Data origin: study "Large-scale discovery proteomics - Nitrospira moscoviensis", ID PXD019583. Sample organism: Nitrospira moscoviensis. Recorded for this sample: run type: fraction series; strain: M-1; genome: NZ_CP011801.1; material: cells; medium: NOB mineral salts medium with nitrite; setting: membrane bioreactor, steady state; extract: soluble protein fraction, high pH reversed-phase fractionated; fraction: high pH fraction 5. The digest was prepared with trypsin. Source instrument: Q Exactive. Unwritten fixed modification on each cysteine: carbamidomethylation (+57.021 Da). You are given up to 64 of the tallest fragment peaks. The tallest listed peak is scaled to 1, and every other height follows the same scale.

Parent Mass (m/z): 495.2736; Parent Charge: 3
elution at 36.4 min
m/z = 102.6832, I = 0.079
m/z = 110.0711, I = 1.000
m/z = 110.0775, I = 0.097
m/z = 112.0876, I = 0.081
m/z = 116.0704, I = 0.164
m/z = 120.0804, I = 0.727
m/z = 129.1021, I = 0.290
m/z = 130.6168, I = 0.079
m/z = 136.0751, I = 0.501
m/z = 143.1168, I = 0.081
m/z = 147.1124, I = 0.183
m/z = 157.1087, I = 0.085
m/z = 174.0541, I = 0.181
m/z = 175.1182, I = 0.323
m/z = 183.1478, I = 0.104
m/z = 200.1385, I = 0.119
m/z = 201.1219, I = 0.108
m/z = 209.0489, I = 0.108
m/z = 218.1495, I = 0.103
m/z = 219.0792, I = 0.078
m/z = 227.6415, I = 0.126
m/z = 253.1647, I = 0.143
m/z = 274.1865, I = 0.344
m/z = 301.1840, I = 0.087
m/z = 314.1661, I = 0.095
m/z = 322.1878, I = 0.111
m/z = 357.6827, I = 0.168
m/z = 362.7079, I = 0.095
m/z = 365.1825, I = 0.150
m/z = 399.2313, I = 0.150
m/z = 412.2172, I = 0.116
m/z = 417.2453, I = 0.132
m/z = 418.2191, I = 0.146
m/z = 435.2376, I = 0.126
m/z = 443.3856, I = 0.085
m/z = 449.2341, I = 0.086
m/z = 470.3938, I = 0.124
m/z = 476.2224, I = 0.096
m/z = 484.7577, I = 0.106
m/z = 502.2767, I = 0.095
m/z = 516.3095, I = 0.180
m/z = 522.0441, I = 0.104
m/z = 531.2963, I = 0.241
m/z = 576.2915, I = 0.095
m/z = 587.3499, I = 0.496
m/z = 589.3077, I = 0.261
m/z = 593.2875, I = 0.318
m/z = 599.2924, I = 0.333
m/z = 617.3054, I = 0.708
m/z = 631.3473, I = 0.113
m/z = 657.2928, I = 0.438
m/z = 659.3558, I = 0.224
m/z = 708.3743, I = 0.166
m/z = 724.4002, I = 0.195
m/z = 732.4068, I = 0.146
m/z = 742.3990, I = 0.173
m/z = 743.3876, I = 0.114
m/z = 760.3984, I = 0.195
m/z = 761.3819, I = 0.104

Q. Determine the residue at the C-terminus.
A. Arginine [R].

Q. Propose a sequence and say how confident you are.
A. RNFIQTHALEVR, secure

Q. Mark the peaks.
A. 110.0711 imm. H; 120.0804 imm. F; 587.3499 y5; 274.1865 y2; 175.1182 y1; 531.2963 b4; 659.3558 b5; 760.3984 b6; 724.4002 y6; 516.3095 y4; 742.3990 b6-H2O; 418.2191 b3; 732.4068 a6; 743.3876 b6-NH3; 322.1878 int(HAL); 484.7577 b8^2+; 362.7079 y6^2+; 449.2341 b7^2+; 157.1087 y1-H2O; 112.0876 imm. R-NH3

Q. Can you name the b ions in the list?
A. b3, b4, b5, b6, b7 and b8.